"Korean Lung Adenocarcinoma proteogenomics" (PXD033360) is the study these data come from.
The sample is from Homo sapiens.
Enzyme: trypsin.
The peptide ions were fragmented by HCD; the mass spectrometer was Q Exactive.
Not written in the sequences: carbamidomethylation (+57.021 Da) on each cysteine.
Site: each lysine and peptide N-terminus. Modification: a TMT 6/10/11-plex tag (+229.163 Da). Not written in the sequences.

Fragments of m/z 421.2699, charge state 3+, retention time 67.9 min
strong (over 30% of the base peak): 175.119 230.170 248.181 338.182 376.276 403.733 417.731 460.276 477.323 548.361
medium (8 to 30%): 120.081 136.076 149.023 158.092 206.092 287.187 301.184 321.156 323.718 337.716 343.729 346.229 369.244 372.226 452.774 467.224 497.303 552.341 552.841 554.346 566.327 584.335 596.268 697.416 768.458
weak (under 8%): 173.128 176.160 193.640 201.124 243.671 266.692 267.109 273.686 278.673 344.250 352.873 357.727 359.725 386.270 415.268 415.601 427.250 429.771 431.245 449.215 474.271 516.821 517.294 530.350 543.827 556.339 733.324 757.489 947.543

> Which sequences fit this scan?
RQSLATK
Probability: 0.99

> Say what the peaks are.
b1^2 193.640; intact tag 230.170; b3^2 301.184; b4^2 357.727; y1 376.276; b1 386.270; prec-H2O^3 415.268; y6-H2O^2 429.771; y2 477.323; b2-NH3 497.303; y3-H2O 530.350; y3 548.361; b3-NH3 584.335; b4-NH3 697.416; b5-NH3 768.458

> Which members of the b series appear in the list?
b1, b3 and b4.

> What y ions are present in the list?
y1, y2 and y3.